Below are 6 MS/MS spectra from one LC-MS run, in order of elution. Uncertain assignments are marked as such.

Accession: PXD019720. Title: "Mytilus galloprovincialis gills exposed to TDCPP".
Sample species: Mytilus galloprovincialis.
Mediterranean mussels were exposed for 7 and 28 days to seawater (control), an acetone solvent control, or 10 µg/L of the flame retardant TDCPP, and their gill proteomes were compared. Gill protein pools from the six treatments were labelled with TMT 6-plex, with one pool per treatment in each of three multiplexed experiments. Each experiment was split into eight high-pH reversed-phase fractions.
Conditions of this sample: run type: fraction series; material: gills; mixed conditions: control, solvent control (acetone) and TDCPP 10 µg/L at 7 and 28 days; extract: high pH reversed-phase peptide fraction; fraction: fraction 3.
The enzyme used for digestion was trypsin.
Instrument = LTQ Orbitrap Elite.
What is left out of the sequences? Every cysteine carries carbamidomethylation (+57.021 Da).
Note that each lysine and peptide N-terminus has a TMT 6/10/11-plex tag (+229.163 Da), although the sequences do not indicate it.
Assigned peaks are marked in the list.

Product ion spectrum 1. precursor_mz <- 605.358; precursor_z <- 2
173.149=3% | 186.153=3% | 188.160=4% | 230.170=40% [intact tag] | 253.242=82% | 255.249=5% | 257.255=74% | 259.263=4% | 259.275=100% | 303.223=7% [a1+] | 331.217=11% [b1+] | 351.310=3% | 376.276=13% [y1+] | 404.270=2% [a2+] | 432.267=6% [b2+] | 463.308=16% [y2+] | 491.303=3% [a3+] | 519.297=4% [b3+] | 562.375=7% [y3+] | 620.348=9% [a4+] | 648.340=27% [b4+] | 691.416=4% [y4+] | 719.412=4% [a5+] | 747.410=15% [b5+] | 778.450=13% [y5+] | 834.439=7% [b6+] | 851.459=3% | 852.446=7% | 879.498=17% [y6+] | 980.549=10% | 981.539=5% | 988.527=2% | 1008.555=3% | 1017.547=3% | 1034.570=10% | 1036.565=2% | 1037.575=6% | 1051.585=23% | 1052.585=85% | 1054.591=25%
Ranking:
  TTSEVSK 90%

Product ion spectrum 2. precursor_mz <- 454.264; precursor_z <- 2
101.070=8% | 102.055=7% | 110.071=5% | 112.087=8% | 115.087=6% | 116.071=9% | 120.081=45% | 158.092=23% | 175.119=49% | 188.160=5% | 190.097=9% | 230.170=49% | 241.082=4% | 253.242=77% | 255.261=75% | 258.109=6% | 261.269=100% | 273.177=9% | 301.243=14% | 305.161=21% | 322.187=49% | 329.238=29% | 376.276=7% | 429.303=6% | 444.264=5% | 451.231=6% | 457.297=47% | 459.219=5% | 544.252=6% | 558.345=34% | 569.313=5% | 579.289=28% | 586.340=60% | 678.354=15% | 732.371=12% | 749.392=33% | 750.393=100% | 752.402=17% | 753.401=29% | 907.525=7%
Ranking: unassigned

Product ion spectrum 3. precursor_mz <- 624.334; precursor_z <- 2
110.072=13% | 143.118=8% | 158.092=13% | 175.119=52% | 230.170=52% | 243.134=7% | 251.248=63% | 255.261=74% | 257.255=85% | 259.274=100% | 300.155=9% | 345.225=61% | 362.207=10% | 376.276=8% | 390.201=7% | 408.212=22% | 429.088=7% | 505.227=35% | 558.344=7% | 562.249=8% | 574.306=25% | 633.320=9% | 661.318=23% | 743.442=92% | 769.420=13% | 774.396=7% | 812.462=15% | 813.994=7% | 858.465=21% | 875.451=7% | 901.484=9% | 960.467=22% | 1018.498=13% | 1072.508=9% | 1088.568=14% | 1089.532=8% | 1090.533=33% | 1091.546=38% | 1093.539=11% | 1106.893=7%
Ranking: unidentified

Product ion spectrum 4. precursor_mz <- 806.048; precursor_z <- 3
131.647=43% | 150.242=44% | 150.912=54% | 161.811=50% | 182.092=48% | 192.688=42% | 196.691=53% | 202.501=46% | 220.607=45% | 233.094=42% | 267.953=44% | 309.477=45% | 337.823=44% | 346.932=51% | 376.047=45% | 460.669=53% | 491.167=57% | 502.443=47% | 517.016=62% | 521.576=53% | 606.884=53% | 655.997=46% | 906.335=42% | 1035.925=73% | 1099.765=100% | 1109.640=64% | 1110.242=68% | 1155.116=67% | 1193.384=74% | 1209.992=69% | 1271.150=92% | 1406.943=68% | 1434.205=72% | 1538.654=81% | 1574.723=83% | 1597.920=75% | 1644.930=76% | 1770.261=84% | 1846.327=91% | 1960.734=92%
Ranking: unassigned

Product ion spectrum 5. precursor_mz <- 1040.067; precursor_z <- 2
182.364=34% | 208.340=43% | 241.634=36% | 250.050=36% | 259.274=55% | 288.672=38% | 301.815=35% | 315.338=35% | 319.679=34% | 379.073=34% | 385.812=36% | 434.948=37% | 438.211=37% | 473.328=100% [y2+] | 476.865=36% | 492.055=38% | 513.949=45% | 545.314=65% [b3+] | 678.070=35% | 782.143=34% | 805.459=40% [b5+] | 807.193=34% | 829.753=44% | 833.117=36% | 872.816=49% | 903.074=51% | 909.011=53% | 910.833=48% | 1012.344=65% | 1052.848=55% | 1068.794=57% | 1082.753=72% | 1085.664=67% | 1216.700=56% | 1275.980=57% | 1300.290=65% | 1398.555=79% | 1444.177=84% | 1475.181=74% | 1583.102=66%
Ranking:
  SIDFLDTVEEDIPK 35%
  anything else 65%

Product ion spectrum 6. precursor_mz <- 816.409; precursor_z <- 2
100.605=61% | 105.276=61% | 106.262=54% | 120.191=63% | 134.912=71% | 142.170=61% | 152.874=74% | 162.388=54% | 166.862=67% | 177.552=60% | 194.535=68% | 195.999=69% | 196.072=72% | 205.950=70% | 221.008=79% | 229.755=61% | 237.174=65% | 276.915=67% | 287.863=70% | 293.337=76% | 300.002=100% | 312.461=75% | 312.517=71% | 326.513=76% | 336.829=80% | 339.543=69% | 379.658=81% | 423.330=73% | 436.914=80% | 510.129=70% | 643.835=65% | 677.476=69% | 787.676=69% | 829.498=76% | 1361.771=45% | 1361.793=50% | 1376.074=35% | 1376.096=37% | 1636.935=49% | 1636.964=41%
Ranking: unidentified